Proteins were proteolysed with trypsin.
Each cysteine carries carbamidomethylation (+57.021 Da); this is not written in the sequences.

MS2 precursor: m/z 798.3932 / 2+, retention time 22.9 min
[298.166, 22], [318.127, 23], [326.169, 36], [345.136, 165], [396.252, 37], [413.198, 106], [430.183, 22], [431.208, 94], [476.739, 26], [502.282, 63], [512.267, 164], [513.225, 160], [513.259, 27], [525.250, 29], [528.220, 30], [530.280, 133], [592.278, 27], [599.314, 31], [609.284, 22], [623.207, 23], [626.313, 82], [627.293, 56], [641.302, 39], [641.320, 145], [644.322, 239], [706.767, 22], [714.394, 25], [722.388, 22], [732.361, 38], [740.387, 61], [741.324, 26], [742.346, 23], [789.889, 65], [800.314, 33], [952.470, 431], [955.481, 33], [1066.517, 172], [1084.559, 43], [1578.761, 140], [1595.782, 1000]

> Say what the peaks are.
345.136 → y3
513.225 → y5
641.320 → y6
740.387 → y7
952.470 → y9
476.739 → y9^2+
1066.517 → y10
431.208 → b4
530.280 → b5
644.322 → b6
955.481 → b9
732.361 → b14^2+
722.388 → y7-H2O
525.250 → y10-NH3^2+
326.169 → b3-H2O
413.198 → b4-H2O
512.267 → b5-H2O
626.313 → b6-H2O
627.293 → b6-NH3
502.282 → a5
789.889 → prec-NH3^2+
1595.782 → prec
318.127 → internal TES

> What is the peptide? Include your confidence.
1) LTESVNPDVKPAPDN (99%)

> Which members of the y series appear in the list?
y3, y5, y6, y7, y9 and y10.